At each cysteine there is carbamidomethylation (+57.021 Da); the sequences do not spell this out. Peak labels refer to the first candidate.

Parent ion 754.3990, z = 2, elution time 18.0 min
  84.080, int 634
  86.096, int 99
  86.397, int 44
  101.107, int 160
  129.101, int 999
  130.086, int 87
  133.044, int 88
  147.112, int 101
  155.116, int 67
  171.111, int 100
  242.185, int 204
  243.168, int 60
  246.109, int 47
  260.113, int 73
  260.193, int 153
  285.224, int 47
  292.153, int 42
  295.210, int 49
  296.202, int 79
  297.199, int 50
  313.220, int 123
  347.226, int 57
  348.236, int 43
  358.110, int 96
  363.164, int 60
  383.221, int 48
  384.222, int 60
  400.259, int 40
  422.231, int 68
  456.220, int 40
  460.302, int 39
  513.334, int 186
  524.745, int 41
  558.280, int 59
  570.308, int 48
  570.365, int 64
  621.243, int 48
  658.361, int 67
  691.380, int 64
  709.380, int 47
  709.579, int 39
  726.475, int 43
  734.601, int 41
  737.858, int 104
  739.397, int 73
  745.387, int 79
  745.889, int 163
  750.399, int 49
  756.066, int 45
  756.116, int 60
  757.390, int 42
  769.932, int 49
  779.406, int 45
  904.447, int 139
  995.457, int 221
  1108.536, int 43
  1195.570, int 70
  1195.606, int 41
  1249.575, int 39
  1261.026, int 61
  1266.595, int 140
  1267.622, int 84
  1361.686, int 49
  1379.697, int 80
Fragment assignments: {"84.080": "immonium K-NH3", "86.096": "immonium L/I", "101.107": "a1", "129.101": "y1-H2O", "130.086": "y1-NH3", "147.112": "y1", "171.111": "internal-LG", "242.185": "b2", "243.168": "y2-NH3", "260.193": "y2", "285.224": "a3", "295.210": "b3-H2O", "313.220": "b3", "347.226": "y3", "383.221": "b4-NH3", "400.259": "b4", "460.302": "y4", "513.334": "b5", "524.745": "b10++", "570.365": "b6", "691.380": "y6", "745.387": "precursor-H2O++", "745.889": "precursor-NH3++", "995.457": "y9", "1108.536": "y10", "1195.570": "y11", "1249.575": "y12-NH3", "1266.595": "y12", "1361.686": "b13", "1379.697": "y13"}
Likeliest peptide: KLASLGCSACLSLK
Posterior probability: 0.99
Alternative assignments: -
PTMs: only the fixed ones
Molecular formula: C63H114N18O20S2
Theoretical neutral mass: 1506.7898 Da
Precursor mass error: -4.2 ppm
Share of listed intensity explained: 67%
Backbone bonds with an ion: 11 of 13

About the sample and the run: Proteins were proteolysed with trypsin. Fragmentation was done with CID.